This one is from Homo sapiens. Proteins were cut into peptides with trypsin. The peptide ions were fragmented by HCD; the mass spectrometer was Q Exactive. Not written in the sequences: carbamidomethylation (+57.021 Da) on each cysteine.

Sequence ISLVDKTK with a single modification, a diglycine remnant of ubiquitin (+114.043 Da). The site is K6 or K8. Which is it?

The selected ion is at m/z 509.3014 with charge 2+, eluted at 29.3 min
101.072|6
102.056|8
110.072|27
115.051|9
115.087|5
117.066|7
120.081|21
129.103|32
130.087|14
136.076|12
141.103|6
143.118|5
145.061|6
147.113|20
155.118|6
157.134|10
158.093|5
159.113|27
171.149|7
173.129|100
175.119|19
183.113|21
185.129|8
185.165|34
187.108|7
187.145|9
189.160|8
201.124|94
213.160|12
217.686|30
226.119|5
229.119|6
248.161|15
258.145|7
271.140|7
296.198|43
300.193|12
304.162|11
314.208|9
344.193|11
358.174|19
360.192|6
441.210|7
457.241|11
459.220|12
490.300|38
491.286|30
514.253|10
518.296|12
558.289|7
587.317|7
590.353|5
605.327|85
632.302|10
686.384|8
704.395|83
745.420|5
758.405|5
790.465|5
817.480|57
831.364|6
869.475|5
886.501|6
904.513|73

Localized to K6: ISLVDK(gg)TK. The site that agrees with y1 at 147.113 and y2 at 248.161 is K6 and not K8.

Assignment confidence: 99%
Identified fragments: {"129.103": "y1-H2O", "130.087": "y1-NH3", "147.113": "y1", "173.129": "a2", "183.113": "b2-H2O", "185.165": "int. LV-CO", "201.124": "b2", "213.160": "int. LV", "248.161": "y2", "296.198": "b3-H2O", "300.193": "int. SLV", "314.208": "b3", "344.193": "int. K(gg)T", "358.174": "int. DK(gg)", "441.210": "int. DK(gg)T-H2O", "457.241": "int. VDK(gg)", "459.220": "int. DK(gg)T", "490.300": "y3", "558.289": "int. VDK(gg)T", "587.317": "y4-H2O", "605.327": "y4", "686.384": "y5-H2O", "704.395": "y5", "817.480": "y6", "886.501": "y7-H2O", "904.513": "y7"}